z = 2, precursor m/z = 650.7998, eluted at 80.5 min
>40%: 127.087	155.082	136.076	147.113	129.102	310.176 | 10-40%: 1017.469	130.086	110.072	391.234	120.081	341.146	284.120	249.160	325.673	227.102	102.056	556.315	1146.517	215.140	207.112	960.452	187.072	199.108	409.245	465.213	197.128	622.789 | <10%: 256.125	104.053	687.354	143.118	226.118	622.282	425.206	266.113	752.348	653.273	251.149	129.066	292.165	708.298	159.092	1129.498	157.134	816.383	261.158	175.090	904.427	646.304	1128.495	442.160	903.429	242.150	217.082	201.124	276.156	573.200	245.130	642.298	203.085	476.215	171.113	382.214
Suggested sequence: GPEGGSEMFVYK (very high)
PTMs: none
Molecular formula: C58H85N13O19S
Calculated mass: 1299.5805 Da
Mass error: +3.5 ppm
Explained intensity: 71%
Backbone bonds with an ion: 10 of 11
Source protein: Rho guanine nucleotide exchange factor 40 (ARHGEF40, Q8TER5)
Order not fixed by the main ion series: S6-E7
Explained peaks: 127.087 is a2; 155.082 is b2; 136.076 is imm(Y); 147.113 is y1; 129.102 is y1-H2O; 310.176 is y2; 1017.469 is y9; 130.086 is y1-NH3; 391.234 is y3-H2O; 120.081 is imm(F); 341.146 is b4; 227.102 is PE internal; 102.056 is imm(E); 556.315 is y4; 1146.517 is y10; 960.452 is y8; 187.072 is EG internal; 199.108 is PE-CO internal; 409.245 is y3; 622.789 is y11 2+ 13C; 104.053 is imm(M); 687.354 is y5; 622.282 is y11 2+; 266.113 is b3-H2O; 292.165 is y2-H2O; 1129.498 is y10-NH3; 904.427 is y7 13C; 1128.495 is y10-H2O; 903.429 is y7; 217.082 is SE internal

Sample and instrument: The sample was taken from Homo sapiens. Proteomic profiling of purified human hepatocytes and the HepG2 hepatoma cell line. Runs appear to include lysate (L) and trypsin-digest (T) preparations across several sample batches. Sample details: method: Q Exactive, LC-MS/MS. Digestion was done with trypsin. Ions fragmented via HCD.